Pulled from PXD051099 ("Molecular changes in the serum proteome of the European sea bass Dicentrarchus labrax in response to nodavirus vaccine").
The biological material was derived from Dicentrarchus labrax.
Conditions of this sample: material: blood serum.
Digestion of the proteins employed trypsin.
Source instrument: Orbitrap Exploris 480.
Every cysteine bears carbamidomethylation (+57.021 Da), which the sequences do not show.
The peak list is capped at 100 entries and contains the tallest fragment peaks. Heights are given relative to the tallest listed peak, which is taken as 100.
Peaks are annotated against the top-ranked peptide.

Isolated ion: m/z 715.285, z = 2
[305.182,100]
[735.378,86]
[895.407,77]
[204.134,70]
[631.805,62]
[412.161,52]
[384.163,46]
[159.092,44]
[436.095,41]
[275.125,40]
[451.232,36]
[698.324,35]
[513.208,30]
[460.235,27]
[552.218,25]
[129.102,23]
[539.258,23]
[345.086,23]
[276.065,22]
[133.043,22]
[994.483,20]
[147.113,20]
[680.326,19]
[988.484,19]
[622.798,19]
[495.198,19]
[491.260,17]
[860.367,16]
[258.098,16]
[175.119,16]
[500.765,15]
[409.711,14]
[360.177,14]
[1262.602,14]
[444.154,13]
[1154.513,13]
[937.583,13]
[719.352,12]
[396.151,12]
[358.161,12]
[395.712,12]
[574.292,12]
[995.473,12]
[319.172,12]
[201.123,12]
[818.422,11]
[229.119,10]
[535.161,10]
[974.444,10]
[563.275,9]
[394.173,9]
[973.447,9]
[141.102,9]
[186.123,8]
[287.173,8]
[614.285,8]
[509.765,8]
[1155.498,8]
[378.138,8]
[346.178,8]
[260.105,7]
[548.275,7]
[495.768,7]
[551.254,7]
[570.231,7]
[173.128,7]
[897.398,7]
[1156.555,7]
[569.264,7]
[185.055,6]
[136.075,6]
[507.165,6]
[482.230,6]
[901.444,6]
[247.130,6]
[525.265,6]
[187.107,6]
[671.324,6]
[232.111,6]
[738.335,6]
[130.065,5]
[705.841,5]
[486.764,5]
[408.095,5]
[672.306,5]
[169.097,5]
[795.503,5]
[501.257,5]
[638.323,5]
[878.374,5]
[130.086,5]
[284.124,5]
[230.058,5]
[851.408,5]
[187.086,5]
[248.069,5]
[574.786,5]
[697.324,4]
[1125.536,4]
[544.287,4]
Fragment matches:
- 175.119: y1
- 319.172: y3
- 482.230: y4
- 539.258: y5
- 638.323: y6
- 735.378: y7
- 895.407: y8
- 994.483: y9
- 1154.513: y10
- 276.065: b2
- 436.095: b3
- 535.161: b4
- 878.374: y8-NH3
- 133.043: a1
- 248.069: a2
- 408.095: a3
- 507.165: a4
- 136.075: Imm-Y
Putative IDs:
  CDCVCPVGYSGR [99%]
Mods: only the fixed ones
Calculated mass: 1428.5584 Da
Share of listed intensity explained: 23%
Bond coverage: 9 of 11
Measured neutral mass: 1428.555 Da
Order taken from the database: C1-D2, S10-G11